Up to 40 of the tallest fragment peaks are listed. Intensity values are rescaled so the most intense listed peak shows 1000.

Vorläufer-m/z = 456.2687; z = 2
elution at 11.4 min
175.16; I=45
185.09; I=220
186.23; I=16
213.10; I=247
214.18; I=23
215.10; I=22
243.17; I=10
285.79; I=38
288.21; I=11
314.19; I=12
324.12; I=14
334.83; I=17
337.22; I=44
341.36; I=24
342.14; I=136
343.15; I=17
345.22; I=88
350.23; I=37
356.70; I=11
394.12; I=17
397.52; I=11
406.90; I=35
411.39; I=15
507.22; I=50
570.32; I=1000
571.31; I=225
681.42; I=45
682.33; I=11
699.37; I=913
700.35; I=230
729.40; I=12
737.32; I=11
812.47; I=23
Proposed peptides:
1) VIEPQGLR: 99%
Molecular formula: C40H70N12O12; Calculated mass: 910.5236 Da; Source protein: Inter-alpha-trypsin inhibitor heavy chain H2 (ITIH2, P19823); Termini: one end was not made by the enzyme; Residues the ladder does not order: P4-Q5
What each peak is: y1 175.16, y2 288.21, y3 345.22, y5 570.32, y5²⁺ 285.79, y6 699.37, y6²⁺ 350.23, y7 812.47, y7²⁺ 406.90, b2 213.10, b3 342.14, y6-H2O 681.42, y6-H2O²⁺ 341.36, a2 185.09, y5+i 571.31, y6+i 700.35

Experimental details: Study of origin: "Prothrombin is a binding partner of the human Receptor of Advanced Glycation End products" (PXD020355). Sample source (organism): Homo sapiens. Protease for the digest: trypsin. Precursors were fragmented using CID; instrument: LTQ Orbitrap. Fragment tolerance: 0.5 m/z.